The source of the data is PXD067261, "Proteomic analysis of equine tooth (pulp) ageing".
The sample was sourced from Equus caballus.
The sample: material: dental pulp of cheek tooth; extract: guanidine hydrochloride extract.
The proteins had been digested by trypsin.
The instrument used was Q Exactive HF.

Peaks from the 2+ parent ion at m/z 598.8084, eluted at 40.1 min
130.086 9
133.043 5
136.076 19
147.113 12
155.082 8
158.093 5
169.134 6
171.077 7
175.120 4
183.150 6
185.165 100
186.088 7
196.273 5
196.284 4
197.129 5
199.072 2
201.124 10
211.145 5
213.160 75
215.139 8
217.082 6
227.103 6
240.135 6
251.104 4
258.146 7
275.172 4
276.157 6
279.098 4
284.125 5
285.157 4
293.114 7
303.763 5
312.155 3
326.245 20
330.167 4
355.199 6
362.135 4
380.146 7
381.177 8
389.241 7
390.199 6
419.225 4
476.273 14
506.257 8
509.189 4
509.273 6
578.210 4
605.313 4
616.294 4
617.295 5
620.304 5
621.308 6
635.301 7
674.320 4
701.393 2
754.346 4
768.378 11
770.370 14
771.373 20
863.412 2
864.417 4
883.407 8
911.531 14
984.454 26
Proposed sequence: VITDYESLEK
Confidence in the match: high
Alternatives: none
Mods: none | Matched intensity: 60% | Backbone bonds with an ion: 8 of 9 | From protein: Purine nucleoside phosphorylase (LOC100072592, A0A9L0SGN6) | Residues: 401-410 | Organism: Equus caballus | Residues whose order the peaks leave open: V1-I2
Marked peaks: a2 (185.165); b2 (213.160); y8 (984.454); immonium Y (136.076); y4 (476.273); y1 (147.113); y6 (768.378); int. SL (201.124); y1-NH3 (130.086); int. IT (215.139); y7 (883.407); int. YE (293.114); y2-H2O (258.146); int. TDY (380.146); y3 (389.241); y2 (276.157); int. TD (217.082); int. IT-H2O (197.129); int. TDYE (509.189); int. DY-CO (251.104); y5 (605.313); int. TDY-H2O (362.135); int. ITD (330.167); int. DY (279.098); int. ITD-H2O (312.155); int. TD-H2O (199.072)
Further peaks fit a co-eluting peptide: LPVGSQC(cam)SVDLESGSGAK (3+, m/z 597.63): b2 (211.145); y3 (275.172); y5 (419.225); y6 (506.257); y7 (635.301); y9 (863.412)